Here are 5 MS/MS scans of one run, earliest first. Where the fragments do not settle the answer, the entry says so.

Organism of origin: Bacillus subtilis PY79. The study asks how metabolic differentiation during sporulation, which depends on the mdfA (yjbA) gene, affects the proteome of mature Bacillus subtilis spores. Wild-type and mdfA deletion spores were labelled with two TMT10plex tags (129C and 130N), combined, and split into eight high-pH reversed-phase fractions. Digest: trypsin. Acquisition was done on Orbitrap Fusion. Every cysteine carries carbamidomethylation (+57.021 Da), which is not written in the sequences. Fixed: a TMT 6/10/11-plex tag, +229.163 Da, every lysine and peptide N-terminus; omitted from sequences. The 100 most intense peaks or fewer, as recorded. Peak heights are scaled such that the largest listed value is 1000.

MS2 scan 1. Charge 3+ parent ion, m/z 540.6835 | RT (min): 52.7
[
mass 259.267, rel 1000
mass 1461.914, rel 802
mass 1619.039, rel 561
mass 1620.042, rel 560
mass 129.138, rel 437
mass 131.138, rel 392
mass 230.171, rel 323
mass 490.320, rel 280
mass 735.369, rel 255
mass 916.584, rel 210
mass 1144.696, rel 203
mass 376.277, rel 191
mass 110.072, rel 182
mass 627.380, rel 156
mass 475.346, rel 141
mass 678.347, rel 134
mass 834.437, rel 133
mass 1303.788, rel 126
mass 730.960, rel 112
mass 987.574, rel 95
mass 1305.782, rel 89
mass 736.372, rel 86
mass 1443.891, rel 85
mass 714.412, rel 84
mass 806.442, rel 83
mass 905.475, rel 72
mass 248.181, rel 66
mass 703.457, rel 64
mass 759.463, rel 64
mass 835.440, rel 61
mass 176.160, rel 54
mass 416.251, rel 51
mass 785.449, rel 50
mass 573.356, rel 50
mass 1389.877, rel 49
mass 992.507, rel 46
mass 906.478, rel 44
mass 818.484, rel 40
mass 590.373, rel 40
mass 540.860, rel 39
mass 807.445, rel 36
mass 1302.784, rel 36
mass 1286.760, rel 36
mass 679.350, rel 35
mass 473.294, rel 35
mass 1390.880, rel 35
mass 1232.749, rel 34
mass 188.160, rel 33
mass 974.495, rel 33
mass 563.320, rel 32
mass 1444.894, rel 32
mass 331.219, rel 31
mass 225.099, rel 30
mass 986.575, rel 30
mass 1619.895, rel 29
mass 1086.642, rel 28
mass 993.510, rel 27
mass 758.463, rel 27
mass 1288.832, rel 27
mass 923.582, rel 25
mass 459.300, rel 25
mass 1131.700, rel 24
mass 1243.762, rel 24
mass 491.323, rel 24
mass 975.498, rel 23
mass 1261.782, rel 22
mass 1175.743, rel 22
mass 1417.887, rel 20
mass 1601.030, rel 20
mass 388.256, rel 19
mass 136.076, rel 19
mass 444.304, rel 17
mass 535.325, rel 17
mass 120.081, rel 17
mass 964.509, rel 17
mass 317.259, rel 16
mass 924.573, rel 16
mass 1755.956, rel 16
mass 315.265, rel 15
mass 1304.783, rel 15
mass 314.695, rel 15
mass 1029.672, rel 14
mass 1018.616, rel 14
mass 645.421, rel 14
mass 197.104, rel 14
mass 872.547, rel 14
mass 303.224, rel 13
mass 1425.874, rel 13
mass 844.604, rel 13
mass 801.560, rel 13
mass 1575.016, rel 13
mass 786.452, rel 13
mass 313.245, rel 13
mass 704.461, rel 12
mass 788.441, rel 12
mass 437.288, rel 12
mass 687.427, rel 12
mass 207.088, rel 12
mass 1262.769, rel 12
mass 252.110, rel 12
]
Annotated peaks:
376.277 → y1 +K
475.346 → y2 +V
590.373 → y3 +D
703.457 → y4 +I
818.484 → y5 +D
1175.743 → y6 +K
1288.832 → y7 +L
331.219 → b1 +T
444.304 → b2 +L
801.560 → b3 +K
916.584 → b4 +D
1029.672 → b5 +I
1144.696 → b6 +D
1243.762 → b7 +V
303.224 → a1
1619.039 → precursor
230.171 → tag ion
129.138 → reporter ion
131.138 → reporter ion
704.461 → y4 isotope
1620.042 → precursor isotope
Assignment: TLKDIDVK isolated at M+1 - very strong
Monoisotopic mass: 1618.0274 Da
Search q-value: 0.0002
Organism: Bacillus subtilis

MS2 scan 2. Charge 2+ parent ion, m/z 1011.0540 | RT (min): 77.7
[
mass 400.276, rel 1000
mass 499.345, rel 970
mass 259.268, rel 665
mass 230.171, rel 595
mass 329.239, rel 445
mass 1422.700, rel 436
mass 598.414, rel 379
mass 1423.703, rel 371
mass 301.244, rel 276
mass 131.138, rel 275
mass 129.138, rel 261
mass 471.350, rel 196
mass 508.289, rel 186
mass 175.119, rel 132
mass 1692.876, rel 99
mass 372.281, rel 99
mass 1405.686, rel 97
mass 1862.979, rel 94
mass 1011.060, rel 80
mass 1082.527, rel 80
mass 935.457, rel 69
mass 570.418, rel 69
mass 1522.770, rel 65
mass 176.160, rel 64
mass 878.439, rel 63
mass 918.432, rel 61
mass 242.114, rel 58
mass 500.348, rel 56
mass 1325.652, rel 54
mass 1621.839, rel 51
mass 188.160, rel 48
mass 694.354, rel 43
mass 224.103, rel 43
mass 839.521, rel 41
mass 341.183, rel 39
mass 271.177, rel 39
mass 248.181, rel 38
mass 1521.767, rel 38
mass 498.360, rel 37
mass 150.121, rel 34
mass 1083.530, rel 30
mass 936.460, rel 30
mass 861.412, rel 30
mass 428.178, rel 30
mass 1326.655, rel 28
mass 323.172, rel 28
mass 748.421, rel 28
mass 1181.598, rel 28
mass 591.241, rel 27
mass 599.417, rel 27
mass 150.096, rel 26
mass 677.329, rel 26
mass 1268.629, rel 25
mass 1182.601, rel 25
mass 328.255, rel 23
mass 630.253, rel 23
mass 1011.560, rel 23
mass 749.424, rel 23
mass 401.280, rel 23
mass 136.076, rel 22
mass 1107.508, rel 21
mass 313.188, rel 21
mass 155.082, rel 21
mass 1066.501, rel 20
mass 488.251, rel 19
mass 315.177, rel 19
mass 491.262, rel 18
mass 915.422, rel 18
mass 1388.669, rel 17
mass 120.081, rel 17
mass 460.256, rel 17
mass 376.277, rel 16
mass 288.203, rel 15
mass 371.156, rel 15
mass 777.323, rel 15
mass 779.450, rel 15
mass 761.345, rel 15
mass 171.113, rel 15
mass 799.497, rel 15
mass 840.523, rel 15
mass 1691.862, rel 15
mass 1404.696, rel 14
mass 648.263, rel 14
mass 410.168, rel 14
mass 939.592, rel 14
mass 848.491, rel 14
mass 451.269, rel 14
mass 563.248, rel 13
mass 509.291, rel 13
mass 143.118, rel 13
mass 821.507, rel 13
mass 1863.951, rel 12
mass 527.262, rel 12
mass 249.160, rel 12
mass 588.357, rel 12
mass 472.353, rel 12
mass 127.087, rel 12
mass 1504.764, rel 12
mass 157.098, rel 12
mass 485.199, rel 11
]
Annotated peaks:
175.119 → y1 +R
288.203 → y2 +I
451.269 → y3 +Y
508.289 → y4 +G
694.354 → y6 +GE
878.439 → y8 +PS
935.457 → y9 +G
1082.527 → y10 +F
1181.598 → y11 +V
1268.629 → y12 +S
1325.652 → y13 +G
1422.700 → y14 +P
1521.767 → y15 +V
329.239 → b1 +V
400.276 → b2 +A
499.345 → b3 +V
598.414 → b4 +V
839.521 → b7 +PGS
271.177 → y2-17
491.262 → y4-17
677.329 → y6-17
861.412 → y8-17
918.432 → y9-17
1404.696 → y14-18
1405.686 → y14-17
821.507 → b7-18
301.244 → a1
372.281 → a2
471.350 → a3
570.418 → a4
127.087 → int(PG-28)
143.118 → int(AV-28)
155.082 → int(PG)
171.113 → int(AV)
224.103 → int(PGS-18)
242.114 → int(PGS)
341.183 → int(VPGS)
371.156 → int(PSGE)
428.178 → int(PSGEG)
488.251 → int(PGSVF)
591.241 → int(PSGEGY)
120.081 → immonium F
136.076 → immonium Y
230.171 → tag ion
129.138 → reporter ion
131.138 → reporter ion
401.280 → b2 isotope
472.353 → a3 isotope
500.348 → b3 isotope
509.291 → y4 isotope
599.417 → b4 isotope
840.523 → b7 isotope
936.460 → y9 isotope
1083.530 → y10 isotope
1182.601 → y11 isotope
1326.655 → y13 isotope
1423.703 → y14 isotope
1522.770 → y15 isotope
Assignment: VAVVPGSVFGPSGEGYIR isolated at M+1 - very strong
Monoisotopic mass: 2019.0992 Da
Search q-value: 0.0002
Organism: Bacillus subtilis

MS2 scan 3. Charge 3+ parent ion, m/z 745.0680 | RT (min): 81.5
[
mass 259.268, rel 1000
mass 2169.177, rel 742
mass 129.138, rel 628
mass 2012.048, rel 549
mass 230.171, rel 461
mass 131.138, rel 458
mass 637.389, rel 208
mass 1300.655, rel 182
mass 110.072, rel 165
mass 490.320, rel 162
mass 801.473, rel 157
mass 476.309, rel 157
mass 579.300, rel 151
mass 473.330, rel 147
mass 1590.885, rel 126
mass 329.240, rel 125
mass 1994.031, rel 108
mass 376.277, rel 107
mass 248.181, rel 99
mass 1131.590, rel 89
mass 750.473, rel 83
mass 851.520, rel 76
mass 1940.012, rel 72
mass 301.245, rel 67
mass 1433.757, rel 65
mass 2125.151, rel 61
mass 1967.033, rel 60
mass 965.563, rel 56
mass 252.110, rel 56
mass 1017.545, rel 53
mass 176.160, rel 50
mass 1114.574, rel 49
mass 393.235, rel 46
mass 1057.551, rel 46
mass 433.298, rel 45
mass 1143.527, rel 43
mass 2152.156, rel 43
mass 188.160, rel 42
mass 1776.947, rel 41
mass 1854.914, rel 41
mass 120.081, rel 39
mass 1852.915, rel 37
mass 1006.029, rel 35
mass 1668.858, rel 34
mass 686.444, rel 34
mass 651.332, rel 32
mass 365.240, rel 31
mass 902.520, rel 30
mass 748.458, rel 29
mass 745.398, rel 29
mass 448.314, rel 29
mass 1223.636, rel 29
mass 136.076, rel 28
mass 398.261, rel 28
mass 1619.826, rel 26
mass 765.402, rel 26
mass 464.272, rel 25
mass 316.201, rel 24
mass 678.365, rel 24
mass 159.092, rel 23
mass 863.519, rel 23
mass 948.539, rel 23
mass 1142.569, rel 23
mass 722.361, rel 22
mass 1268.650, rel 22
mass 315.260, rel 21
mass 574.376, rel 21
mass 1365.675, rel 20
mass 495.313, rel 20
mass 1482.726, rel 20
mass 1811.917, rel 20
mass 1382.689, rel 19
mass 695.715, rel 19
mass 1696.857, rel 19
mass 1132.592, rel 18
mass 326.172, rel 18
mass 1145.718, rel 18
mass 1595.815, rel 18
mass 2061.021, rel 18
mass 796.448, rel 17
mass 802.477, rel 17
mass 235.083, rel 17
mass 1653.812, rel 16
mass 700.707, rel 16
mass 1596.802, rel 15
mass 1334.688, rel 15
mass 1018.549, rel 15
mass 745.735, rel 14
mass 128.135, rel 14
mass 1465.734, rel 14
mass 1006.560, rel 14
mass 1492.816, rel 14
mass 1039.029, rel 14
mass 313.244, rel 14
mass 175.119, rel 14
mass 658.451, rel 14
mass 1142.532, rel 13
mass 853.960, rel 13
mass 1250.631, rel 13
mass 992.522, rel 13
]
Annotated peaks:
376.277 → y1 +K
433.298 → y2 +G
490.320 → y3 +G
637.389 → y4 +F
750.473 → y5 +L
851.520 → y6 +T
965.563 → y7 +N
329.240 → b1 +V
476.309 → b2 +F
686.444 → b4 +PL
801.473 → b5 +D
902.520 → b6 +T
1017.545 → b7 +N(+0.98)
1131.590 → b8 +N
1268.650 → b9 +H
1382.689 → b10 +N
948.539 → y7-17
1250.631 → b9-18
1365.675 → b10-17
1465.734 → b11-18
301.245 → a1
448.314 → a2
658.451 → a4
326.172 → int(PLD)
110.072 → immonium H
120.081 → immonium F
230.171 → tag ion
128.135 → reporter ion
129.138 → reporter ion
131.138 → reporter ion
802.477 → b5 isotope
1018.549 → b7 isotope
1132.592 → b8 isotope
Assignment: VFPLDTN(+0.98)NHNTLFGGK - strong; else VFPLDTNN(+0.98)HNTLFGGK - very weak
Monoisotopic mass: 2232.1945 Da
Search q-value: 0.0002
Organism: Bacillus subtilis

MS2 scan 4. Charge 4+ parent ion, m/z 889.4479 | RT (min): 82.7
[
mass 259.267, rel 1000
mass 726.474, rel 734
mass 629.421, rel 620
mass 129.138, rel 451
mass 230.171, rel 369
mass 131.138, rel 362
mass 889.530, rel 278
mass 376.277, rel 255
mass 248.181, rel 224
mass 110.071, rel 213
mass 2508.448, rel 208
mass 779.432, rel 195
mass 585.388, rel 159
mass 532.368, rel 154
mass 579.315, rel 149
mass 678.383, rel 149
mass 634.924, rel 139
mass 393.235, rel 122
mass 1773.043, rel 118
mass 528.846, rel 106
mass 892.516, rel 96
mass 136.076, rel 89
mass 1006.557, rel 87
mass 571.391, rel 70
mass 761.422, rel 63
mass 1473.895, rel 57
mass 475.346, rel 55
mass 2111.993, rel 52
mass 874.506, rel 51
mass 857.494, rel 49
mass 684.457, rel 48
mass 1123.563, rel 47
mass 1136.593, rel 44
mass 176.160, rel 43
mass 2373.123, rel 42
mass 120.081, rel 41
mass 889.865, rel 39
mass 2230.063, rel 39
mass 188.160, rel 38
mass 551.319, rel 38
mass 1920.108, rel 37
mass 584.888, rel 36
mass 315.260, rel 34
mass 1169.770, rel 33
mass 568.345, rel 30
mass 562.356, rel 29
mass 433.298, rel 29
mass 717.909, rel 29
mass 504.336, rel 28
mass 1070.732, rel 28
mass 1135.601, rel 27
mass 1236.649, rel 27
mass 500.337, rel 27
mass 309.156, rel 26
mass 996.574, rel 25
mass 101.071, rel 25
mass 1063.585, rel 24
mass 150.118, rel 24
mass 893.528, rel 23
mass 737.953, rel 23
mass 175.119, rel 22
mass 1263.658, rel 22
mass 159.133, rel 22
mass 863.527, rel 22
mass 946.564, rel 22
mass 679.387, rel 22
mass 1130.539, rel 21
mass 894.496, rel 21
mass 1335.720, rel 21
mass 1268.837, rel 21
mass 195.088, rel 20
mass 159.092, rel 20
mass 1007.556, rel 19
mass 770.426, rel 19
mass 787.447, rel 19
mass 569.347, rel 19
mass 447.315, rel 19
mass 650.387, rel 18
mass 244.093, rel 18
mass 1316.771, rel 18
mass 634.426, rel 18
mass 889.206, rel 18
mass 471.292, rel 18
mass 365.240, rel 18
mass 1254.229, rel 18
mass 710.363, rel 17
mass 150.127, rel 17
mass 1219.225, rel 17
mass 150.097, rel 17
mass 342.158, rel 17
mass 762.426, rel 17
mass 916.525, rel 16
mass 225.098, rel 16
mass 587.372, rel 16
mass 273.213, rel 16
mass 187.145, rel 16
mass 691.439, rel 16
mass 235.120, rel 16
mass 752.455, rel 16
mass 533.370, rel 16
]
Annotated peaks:
376.277 → y1 +K
475.346 → y2 +V
532.368 → y3 +G
629.421 → y4 +P
726.474 → y5 +P
863.527 → y6 +H
393.235 → b1 +Y
579.315 → b2 +W
678.383 → b3 +V
779.432 → b4 +T
892.516 → b5 +L
1006.557 → b6 +N
1135.601 → b7 +E
1263.658 → b8 +Q
946.564 → y7-64
761.422 → b4-18
874.506 → b5-18
365.240 → a1
551.319 → a2
650.387 → a3
195.088 → int(HG)
235.120 → int(HP)
244.093 → int(NE)
342.158 → int(HGF)
101.071 → immonium Q
110.071 → immonium H
120.081 → immonium F
136.076 → immonium Y
159.092 → immonium W
230.171 → tag ion
129.138 → reporter ion
131.138 → reporter ion
533.370 → y3 isotope
679.387 → b3 isotope
762.426 → b4-18 isotope
893.528 → b5 isotope
1007.556 → b6 isotope
Assignment: YWVTLNEQNYNFN(+0.98)HGFITAM(+15.99)HPPGVK isolated at M+2 - very weak; else YWVTLNEQNYN(+0.98)FNHGFITAM(+15.99)HPPGVK isolated at M+2 - very weak; else YWVTLNEQN(+0.98)YNFNHGFITAM(+15.99)HPPGVK isolated at M+2 - very weak; else YWVTLNEQNYNFNHGFITAM(+15.99)HPPGVK isolated at M+3 - very weak
Organism: Bacillus subtilis

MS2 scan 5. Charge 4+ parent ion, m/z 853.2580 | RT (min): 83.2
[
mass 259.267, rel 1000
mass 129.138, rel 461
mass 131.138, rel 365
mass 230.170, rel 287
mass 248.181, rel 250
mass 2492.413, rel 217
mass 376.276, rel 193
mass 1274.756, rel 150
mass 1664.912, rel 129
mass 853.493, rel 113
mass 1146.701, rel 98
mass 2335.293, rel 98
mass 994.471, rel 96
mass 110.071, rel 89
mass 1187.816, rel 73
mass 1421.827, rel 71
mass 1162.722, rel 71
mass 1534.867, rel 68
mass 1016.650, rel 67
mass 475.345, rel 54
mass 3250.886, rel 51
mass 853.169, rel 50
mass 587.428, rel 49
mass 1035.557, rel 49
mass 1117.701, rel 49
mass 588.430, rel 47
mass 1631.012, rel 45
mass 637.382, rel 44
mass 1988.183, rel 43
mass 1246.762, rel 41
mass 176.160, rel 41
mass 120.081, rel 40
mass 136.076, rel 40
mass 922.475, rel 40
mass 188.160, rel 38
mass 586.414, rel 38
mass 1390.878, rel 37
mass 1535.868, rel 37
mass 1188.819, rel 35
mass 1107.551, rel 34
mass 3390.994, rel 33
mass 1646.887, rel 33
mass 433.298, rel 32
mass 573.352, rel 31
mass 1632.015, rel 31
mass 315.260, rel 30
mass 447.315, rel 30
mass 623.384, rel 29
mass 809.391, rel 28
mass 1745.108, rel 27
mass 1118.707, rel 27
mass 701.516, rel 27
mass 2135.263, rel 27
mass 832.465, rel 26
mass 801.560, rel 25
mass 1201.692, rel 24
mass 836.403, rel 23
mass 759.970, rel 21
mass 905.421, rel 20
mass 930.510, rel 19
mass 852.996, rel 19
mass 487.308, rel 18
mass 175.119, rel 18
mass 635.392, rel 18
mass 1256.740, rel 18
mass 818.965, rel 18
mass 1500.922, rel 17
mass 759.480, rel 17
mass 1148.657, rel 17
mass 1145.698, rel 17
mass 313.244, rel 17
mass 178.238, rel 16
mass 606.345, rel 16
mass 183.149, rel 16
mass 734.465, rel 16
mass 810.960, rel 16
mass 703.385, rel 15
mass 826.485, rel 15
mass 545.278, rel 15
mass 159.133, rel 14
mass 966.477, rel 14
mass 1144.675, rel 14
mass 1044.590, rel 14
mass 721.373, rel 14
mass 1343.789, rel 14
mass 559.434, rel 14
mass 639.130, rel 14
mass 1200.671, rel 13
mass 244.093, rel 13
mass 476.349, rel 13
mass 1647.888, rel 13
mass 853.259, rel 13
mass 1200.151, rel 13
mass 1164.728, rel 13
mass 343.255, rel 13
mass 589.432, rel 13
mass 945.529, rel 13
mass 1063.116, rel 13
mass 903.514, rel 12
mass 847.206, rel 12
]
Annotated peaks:
376.276 → y1 +K
475.345 → y2 +V
701.516 → y4 +II
1187.816 → y6 +KE
759.480 → y9^2+ +QSD
1631.012 → y10 +I
587.428 → b1 +K
801.560 → b3 +IT
1016.650 → b5 +TN
1145.698 → b6 +E
573.352 → b6^2+
637.382 → b7^2+ +Q
1534.867 → b9 +FN
832.465 → b10^2+ +E
1500.922 → y9-17
1256.740 → b7-17
1646.887 → b10-17
559.434 → a1
1117.701 → a6
120.081 → immonium F
230.170 → tag ion
129.138 → reporter ion
131.138 → reporter ion
476.349 → y2 isotope
588.430 → b1 isotope
589.432 → b1 2nd isotope
1118.707 → a6 isotope
1146.701 → b6 isotope
1188.819 → y6 isotope
1535.868 → b9 isotope
1632.015 → y10 isotope
1647.888 → b10-17 isotope
Assignment: KITTNEQFNELIQSDKEIIVK isolated at M+3 - strong
Monoisotopic mass: 3405.9894 Da
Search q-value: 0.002
Organism: Bacillus subtilis